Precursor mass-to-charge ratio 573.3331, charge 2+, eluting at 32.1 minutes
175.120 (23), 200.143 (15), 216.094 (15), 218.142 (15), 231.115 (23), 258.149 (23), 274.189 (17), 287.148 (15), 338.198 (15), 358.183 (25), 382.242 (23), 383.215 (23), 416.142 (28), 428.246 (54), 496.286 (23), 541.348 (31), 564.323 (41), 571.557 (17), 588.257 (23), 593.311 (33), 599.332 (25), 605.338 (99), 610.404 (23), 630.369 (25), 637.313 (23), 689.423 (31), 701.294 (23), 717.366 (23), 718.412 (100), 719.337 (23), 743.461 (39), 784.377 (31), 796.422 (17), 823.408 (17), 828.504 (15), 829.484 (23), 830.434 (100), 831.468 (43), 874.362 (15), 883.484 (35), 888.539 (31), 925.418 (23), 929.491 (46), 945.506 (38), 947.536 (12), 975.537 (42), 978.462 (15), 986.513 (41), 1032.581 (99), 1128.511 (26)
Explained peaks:
175.120,y1 +R
274.189,y2 +V
605.338,y5 +TVM
718.412,y6 +I
888.539,y8 +GL
975.537,y9 +S
1032.581,y10 +G
258.149,b3 +IGS
428.246,b5 +GL
541.348,b6 +I
564.323,p-H2O++
Top hit: IGSGLITVMVR 99%
Elemental formula: C50H92N14O14S; Theoretical neutral mass: 1144.6638 Da; Precursor error: -10.6 ppm; Explained intensity: 35%; Cleavages seen: 7 of 10

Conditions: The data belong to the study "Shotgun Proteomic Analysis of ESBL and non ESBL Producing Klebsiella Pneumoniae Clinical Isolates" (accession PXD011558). The sample derives from Klebsiella pneumoniae subsp. pneumoniae KP5-1. The proteins were cleaved with trypsin. Instrument used: TripleTOF 5600.